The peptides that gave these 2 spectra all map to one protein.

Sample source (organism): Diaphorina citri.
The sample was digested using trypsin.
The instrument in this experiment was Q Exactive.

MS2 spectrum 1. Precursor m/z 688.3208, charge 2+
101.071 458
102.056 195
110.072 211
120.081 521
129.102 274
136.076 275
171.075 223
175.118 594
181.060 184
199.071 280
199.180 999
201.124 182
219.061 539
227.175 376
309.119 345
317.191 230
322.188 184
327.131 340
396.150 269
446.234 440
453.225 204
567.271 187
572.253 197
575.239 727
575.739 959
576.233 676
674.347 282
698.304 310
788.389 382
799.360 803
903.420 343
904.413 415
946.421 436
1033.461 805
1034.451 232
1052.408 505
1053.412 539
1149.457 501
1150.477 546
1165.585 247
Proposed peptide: ILPC[+45.9877]DNLDEAAR, 99%
Assigned peaks:
175.118 → y1 +R
317.191 → y3 +AA
446.234 → y4 +E
674.347 → y6 +LD
788.389 → y7 +N
903.420 → y8 +D
1052.408 → y9 +C[+45.9877]
1149.457 → y10 +P
575.239 → y10^2
227.175 → b2 +IL
199.180 → a2
102.056 → immonium E
575.739 → y10^2 M+1
1053.412 → y9 M+1

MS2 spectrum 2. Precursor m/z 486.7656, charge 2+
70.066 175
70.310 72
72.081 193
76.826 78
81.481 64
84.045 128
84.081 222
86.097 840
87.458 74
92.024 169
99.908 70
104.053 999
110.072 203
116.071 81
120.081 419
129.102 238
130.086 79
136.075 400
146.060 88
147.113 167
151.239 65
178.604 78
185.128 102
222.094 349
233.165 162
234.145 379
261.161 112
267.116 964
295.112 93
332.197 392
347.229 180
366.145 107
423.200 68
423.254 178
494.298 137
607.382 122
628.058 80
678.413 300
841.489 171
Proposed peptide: MYALFISK, 99%
Assigned peaks:
147.113 → y1 +K
234.145 → y2 +S
347.229 → y3 +I
494.298 → y4 +F
607.382 → y5 +L
678.413 → y6 +A
841.489 → y7 +Y
295.112 → b2 +MY
366.145 → b3 +A
129.102 → y1-H2O
130.086 → y1-NH3
267.116 → a2
185.128 → internal AL
233.165 → internal LF-CO
261.161 → internal LF
332.197 → internal ALF
84.081 → immonium K-NH3
86.097 → immonium L/I
104.053 → immonium M
120.081 → immonium F
136.075 → immonium Y

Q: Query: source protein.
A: Succinate--CoA ligase [ADP-forming] subunit beta, mitochondrial (LOC103507361, A0A1S3CXT8).

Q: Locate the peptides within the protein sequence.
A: MYALFISK (224-231), ILPCDNLDEAAR (408-419).

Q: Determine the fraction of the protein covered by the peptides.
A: 5% coverage, from 20 of 444 residues.